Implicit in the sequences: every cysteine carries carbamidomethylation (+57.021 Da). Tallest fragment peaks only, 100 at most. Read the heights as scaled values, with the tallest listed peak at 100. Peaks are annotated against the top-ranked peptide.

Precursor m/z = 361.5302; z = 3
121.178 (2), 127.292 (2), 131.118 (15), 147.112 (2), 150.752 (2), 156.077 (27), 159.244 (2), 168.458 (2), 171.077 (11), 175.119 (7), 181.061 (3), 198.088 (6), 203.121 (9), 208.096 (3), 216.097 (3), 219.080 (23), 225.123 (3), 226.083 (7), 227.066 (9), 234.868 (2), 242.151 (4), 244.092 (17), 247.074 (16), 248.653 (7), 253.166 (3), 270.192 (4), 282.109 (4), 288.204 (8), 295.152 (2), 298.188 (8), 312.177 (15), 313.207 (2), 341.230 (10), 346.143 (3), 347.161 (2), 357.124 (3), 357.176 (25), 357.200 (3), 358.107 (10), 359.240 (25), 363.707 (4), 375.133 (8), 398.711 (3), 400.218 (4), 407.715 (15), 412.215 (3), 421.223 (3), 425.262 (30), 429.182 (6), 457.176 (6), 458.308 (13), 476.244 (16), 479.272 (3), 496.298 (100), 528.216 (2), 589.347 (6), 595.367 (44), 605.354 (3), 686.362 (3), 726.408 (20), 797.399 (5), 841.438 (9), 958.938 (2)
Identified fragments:
m/z 156.08: y1 +H
m/z 312.18: y2 +R
m/z 425.26: y3 +I
m/z 496.30: y4 +A
m/z 248.65: y4++
m/z 595.37: y5 +V
m/z 298.19: y5++
m/z 726.41: y6 +M
m/z 363.71: y6++
m/z 841.44: y7 +D
m/z 421.22: y7++
m/z 242.15: b2 +IQ
m/z 357.18: b3 +D
m/z 295.15: y2-NH3
m/z 479.27: y4-NH3
m/z 412.22: y7-H2O++
m/z 476.24: y8-H2O++
m/z 225.12: b2-NH3
m/z 216.10: int. QD-CO
m/z 219.08: int. DM-CO
m/z 244.09: int. QD
m/z 247.07: int. DM
m/z 270.19: int. IR
m/z 341.23: int. AIR
m/z 346.14: int. DMV
m/z 375.13: int. QDM
Possible identities:
1. IQDMVAIRH (0.99)
PTMs: none; Formula: C46H79N15O13S; Theoretical neutral mass: 1081.5702 Da; Matched intensity: 65%; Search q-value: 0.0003; Termini: one end was not made by the enzyme; Stretches of unproven order: I1-Q2

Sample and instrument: Proteins were subjected to digestion with trypsin. The instrument in this experiment was Orbitrap Exploris 480; ions were fragmented by HCD.